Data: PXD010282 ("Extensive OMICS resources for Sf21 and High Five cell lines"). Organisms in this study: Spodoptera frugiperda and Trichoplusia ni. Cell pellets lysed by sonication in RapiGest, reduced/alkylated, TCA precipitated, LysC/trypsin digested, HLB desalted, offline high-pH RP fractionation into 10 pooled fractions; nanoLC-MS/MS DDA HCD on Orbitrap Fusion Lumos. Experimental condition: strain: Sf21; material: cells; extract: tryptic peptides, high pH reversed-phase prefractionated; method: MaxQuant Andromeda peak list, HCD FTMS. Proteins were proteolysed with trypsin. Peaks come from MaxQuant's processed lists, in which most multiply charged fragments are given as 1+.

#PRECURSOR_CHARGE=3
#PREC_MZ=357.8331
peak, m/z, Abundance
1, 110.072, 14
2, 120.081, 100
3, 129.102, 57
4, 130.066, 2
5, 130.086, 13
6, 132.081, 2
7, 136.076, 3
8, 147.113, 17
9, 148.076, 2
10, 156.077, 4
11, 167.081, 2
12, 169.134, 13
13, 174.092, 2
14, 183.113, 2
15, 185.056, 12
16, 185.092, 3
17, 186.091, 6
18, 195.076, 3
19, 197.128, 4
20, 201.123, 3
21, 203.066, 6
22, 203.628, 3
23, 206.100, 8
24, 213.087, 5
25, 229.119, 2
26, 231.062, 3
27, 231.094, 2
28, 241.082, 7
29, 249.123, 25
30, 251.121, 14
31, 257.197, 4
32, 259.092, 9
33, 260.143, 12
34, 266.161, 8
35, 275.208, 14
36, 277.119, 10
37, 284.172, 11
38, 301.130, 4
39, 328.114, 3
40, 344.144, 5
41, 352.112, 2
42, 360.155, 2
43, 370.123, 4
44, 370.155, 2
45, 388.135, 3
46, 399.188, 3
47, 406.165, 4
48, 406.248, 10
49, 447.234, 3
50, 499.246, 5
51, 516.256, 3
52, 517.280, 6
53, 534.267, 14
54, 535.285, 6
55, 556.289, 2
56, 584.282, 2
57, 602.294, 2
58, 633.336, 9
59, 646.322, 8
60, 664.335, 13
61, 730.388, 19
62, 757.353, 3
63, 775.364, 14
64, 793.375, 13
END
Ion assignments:
120.081 → imm(F)
129.102 → y(1)-H2O
130.086 → y(1)-NH3
147.113 → y(1)
203.628 → y(3)²⁺
241.082 → internal EE-H2O
249.123 → internal FE-CO
251.121 → a(2)
257.197 → y(2)-H2O
259.092 → internal EE
260.143 → internal MK
275.208 → y(2)
277.119 → internal FE
370.123 → internal EEE-H2O
388.135 → internal EEE
406.248 → y(3)
517.280 → y(4)-H2O
535.285 → y(4)
646.322 → y(5)-H2O
664.335 → y(5)
775.364 → y(6)-H2O
793.375 → y(6)
Plausible peptides:
1. MFEEEMKK, probability 0.99
Modified residues: none; Formula: C46H74N10O15S2; Monoisotopic mass: 1070.4777 Da; Precursor error: -0.2 ppm; Bonds covered: 6 of 7; Order taken from the database: M1-F2